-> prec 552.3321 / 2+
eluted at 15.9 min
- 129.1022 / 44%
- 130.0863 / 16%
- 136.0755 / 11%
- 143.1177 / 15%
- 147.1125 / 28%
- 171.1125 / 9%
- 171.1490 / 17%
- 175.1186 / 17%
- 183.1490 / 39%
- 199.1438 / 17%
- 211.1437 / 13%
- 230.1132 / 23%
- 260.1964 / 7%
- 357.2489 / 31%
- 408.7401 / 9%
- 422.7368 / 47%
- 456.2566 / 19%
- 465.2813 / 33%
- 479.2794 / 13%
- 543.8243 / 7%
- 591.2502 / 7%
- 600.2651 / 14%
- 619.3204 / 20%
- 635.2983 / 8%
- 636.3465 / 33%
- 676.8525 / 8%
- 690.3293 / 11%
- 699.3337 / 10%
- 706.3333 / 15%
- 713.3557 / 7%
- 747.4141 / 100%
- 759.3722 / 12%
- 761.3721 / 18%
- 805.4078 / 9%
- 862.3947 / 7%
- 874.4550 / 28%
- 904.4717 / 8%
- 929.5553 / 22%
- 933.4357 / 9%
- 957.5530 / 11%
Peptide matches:
#1 (cam)-RLEYKPIK [65%]
#2 none of these [35%]
Observed mass: 1102.650 Da
Ions assigned: y1-18 = 129.10, y1-17 = 130.09, immonium Y = 136.08, y1 = 147.11, y2 = 260.20, y3 = 357.25, b6^2+ = 422.74, b3 = 456.26, b7^2+ = 479.28, b4 = 619.32, b5 = 747.41, a7 = 929.56, b7 = 957.55

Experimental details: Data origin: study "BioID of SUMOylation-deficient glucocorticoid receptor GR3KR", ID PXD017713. The sample was obtained from Homo sapiens. Conditions of this sample: strain: Flp-In 293 T-REx; material: cells; genotype: BirA*-GR3KR SUMOylation-deficient glucocorticoid receptor (K277,293,703R), tetracycline-inducible; treatment: vehicle (ethanol); time: 6 h; extract: Strep-Tactin biotin pull-down. The proteins were cleaved with trypsin. For these measurements the instrument was LTQ Orbitrap Elite and fragmentation was done by HCD.